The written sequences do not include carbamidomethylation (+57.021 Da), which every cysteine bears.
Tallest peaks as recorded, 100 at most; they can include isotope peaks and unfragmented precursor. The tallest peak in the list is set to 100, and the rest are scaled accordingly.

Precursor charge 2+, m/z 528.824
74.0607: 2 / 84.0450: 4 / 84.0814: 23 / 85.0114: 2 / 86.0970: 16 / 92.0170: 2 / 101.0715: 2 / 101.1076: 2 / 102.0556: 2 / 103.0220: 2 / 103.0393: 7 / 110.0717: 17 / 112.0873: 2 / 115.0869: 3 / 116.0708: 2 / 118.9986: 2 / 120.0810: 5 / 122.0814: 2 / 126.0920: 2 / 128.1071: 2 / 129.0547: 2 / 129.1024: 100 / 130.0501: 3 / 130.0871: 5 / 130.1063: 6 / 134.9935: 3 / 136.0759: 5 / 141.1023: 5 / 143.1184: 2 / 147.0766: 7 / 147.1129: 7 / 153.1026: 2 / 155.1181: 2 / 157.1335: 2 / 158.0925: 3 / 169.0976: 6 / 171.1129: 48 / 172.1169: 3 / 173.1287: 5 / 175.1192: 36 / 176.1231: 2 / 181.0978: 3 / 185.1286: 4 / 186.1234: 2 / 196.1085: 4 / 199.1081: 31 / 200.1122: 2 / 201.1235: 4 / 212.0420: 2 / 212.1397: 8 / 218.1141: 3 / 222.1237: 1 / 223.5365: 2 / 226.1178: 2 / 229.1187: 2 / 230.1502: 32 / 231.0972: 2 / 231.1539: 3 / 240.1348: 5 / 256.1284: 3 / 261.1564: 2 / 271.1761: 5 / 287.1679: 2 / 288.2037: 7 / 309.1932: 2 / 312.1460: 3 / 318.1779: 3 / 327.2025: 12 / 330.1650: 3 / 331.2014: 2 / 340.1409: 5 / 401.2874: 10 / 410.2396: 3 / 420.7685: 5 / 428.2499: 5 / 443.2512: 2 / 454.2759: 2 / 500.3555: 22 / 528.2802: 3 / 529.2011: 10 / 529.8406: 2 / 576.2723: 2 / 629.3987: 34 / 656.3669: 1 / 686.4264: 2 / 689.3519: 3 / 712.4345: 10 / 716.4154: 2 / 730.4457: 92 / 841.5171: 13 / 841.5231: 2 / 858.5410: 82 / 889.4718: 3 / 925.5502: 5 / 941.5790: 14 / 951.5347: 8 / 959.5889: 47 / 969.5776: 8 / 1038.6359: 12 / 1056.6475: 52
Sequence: PTKTEVIIR
Match confidence: 99%
Alternative assignments: n/a
Modifications: none
Molecular formula: C47H85N13O14
Monoisotopic mass: 1055.6339 Da
Share of listed intensity explained: 67%
Backbone bonds with an ion: 8 of 8
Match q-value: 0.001
From protein: Small ribosomal subunit protein uS3 (RPS3, P05750)
Organism: Saccharomyces cerevisiae
Measured neutral mass: 1055.633 Da
Interpreted peaks:
- y(1), 175.1192
- y(2), 288.2037
- y(3), 401.2874
- y(4), 500.3555
- y(5), 629.3987
- y(6), 730.4457
- y(7), 858.5410
- y(8), 959.5889
- b(2), 199.1081
- b(3), 327.2025
- b(4), 428.2499
- b(6), 656.3669
- y(1)-NH3, 158.0925
- y(2)-NH3, 271.1761
- y(6)-H2O, 712.4345
- y(7)-NH3, 841.5171
- y(7)-H2O 2+, 420.7685
- y(8)-H2O, 941.5790
- b(2)-H2O, 181.0978
- b(3)-H2O, 309.1932
- b(4)-H2O, 410.2396
- a(2), 171.1129
- p, 1056.6475
- int(EV-CO), 201.1235
- int(TK-H2O), 212.1397
- int(EV), 229.1187
- int(TK), 230.1502
- int(TE), 231.0972
- int(TEV), 330.1650
- int(TEVI), 443.2512
- immonium T, 74.0607
- immonium E-H2O, 84.0450
- immonium K-NH3, 84.0814
- immonium L/I, 86.0970
- immonium K, 101.1076
- immonium E, 102.0556
- immonium R-NH3, 112.0873
- a(2) iso1, 172.1169
- y(1) iso1, 176.1231
- b(2) iso1, 200.1122
- int(TK) iso1, 231.1539

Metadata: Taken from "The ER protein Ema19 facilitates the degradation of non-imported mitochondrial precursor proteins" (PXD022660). Organisms in this study: Chlamydomonas reinhardtii and Saccharomyces cerevisiae. Experimental condition: material: cell lysate; medium: full medium with 2% glucose; extract: GFP-Trap co-immunoprecipitation, on-bead tryptic digest. Cleavage enzyme: trypsin. The data come from Q Exactive HF. Note that fragments of known charge are reported as if singly charged.